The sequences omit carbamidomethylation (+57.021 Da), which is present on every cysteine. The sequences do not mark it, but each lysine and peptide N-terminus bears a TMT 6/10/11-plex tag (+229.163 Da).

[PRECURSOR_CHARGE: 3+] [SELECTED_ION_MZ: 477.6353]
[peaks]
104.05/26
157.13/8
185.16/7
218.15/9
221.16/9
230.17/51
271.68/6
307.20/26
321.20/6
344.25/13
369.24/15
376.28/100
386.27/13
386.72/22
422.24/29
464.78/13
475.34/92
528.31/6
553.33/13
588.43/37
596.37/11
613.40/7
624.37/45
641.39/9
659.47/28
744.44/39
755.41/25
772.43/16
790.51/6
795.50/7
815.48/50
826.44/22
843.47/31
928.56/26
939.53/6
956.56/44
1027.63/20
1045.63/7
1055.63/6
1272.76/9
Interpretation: RPSAMALVK
Conf.: 99%
Not ruled out: -
Modified residues: only the fixed ones; Calculated monoisotopic mass: 1429.8845 Da; Error: -0.3 ppm; Intensity explained: 85%; Bonds covered: 6 of 8; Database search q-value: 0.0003; Protein match: Wee1-like protein kinase (WEE1, P30291); Residues: 557-565; Precursor neutral mass: 1429.884 Da; Order taken from the database: P2-A4
Labelled peaks: 376.28 (y1); 475.34 (y2); 588.43 (y3); 659.47 (y4); 790.51 (y5); 1045.63 (y8); 386.27 (b1); 641.39 (b4); 772.43 (b5); 386.72 (b5²⁺); 843.47 (b6); 422.24 (b6²⁺); 956.56 (b7); 1055.63 (b8); 528.31 (b8²⁺); 553.33 (b3-NH3); 624.37 (b4-NH3); 755.41 (b5-NH3); 826.44 (b6-NH3); 939.53 (b7-NH3); 613.40 (a4); 744.44 (a5); 815.48 (a6); 928.56 (a7); 1027.63 (a8); 104.05 (imm. M); 230.17 (whole tag)

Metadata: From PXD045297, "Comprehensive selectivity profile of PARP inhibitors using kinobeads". Organism(s): Homo sapiens. Lysate mix (HEK293, K-562, placenta, HepG2) incubated with kinobeads and inhibitor dose series (30 uM start, 5-fold dilution); TMT labelled, no offline fractionation, Orbitrap LC-MS/MS. The sample: material: lysate mix of HEK293, K-562, HepG2 cells and placenta; method: kinobeads pull-down, TMT labelled. Protein cleavage by trypsin.